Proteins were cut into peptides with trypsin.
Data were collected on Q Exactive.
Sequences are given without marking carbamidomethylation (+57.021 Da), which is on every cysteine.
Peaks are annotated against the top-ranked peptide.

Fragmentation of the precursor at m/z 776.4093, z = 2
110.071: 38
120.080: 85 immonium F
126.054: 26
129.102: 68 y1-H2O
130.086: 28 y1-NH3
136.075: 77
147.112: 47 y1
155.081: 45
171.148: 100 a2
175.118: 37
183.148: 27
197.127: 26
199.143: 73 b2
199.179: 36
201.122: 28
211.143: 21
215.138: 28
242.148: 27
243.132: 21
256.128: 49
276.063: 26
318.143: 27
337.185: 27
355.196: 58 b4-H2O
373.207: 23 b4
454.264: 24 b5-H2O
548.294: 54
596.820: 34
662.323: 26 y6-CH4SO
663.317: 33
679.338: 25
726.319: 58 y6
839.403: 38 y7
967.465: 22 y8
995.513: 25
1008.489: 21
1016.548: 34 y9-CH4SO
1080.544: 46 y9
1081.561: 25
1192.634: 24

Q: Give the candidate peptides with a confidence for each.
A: VVSSVLQLGNM[+15.9949]NFK
Estimated confidence: probable, 90%

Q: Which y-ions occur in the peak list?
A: y1, y6, y7, y8 and y9.